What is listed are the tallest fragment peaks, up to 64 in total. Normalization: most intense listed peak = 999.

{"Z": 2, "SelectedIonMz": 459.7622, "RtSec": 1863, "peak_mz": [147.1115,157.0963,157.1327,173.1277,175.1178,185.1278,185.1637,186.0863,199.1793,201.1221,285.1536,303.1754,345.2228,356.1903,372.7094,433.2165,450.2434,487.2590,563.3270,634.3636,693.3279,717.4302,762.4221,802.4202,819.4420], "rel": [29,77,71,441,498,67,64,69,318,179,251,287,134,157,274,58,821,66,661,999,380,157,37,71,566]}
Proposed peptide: VGQAIFGAR (high)
Mods: none; Molecular formula: C41H67N13O11; Theoretical neutral mass: 917.5083 Da; Mass error: +1.7 ppm; Explained intensity: 70%; Bonds covered: 7 of 8; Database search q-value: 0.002; Neutral mass: 917.510 Da
Fragment annotation:
  157.10 b2+
  157.13 internal AI-CO
  175.12 y1+
  185.13 internal AI
  186.09 internal GQ
  285.15 b3+
  303.18 y3+
  356.19 b4+
  433.22 y4-NH3+
  450.24 y4+
  563.33 y5+
  634.36 y6+
  762.42 y7+
  802.42 y8-NH3+
  819.44 y8+

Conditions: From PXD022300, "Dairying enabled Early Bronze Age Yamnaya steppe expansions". Sample conditions: organism: Homo sapiens; material: dental calculus (ancient). Digestion: trypsin. These spectra were measured on Q Exactive HF.